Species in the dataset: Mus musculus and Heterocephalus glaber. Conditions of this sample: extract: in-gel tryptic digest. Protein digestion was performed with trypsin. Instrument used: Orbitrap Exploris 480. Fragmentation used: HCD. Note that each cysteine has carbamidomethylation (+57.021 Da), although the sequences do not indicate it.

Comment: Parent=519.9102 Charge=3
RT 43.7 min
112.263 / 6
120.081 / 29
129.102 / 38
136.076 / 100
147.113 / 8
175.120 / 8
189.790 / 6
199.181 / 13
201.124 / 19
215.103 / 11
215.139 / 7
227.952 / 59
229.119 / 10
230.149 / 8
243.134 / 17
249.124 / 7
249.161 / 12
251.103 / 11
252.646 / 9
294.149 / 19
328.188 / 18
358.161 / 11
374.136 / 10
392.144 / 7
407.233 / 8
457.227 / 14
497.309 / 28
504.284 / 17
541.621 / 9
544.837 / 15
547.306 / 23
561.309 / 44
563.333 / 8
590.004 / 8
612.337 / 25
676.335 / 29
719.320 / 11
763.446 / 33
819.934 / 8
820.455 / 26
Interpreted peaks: immonium Y = 136.076 | y5 = 561.309 | y1-H2O = 129.102 | y6 = 676.335 | immonium F = 120.081 | y5-CH4SO = 497.309 | y6-CH4SO = 612.337 | y2 = 294.149 | int. DI-CO = 201.124 | b3 = 328.188 | int. IE = 243.134 | y4 = 504.284 | b4 = 457.227 | b6 = 719.320 | int. DIE = 358.161 | b2 = 215.103 | int. DI = 229.119 | int. EFD-H2O = 374.136 | y4++ = 252.646 | y3 = 407.233 | y2-CH4SO = 230.149 | y1 = 147.113 | int. EFD = 392.144 | int. IE-CO = 215.139
Ranking:
  VDIEFDYDGPLM[Oxidation]K (0.99)
Formula: C70H104N14O24S
Theoretical neutral mass: 1556.7069 Da
Error: +1.2 ppm
Matched intensity: 66%
Bonds covered: 10 of 12
Source protein: 4-aminobutyrate aminotransferase, mitochondrial (Abat, P61922)
Protein positions: 35-47
Taxon: Mus musculus
Order not fixed by the main ion series: V1-D2, F5-D6